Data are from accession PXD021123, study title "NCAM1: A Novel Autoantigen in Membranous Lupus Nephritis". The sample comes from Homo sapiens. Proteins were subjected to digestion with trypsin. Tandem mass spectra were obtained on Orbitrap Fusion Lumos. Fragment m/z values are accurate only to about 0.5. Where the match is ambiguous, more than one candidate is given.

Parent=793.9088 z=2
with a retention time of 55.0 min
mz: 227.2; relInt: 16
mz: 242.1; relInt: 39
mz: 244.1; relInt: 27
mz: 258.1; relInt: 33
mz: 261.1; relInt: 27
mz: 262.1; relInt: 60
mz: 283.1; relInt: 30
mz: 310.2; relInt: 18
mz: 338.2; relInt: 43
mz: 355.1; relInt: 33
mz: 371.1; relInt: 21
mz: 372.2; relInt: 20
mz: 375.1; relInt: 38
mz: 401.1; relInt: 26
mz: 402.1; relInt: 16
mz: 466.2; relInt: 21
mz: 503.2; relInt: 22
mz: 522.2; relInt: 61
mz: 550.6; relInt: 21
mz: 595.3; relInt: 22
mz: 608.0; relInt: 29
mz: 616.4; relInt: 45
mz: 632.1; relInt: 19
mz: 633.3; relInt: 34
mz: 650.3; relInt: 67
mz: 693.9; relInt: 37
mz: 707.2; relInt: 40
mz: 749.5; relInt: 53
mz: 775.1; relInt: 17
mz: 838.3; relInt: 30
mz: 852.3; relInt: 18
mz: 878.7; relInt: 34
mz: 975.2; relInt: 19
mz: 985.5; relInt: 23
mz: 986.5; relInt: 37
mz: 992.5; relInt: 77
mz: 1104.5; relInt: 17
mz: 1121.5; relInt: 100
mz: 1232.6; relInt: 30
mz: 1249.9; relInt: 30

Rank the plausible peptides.
[Gln->pyro-Glu]-QLLQENEVQFLDK (prob. 0.99)

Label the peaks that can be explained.
y9 1121.5
y8 992.5
y5 650.3
y4 522.2
y2 262.1
y6 749.5
b3 338.2
y3 375.1
y7 878.7
b7 838.3
y10 1249.9
y2-H2O 244.1
b5 595.3
b4 466.2
a3 310.2
y9-NH3 1104.5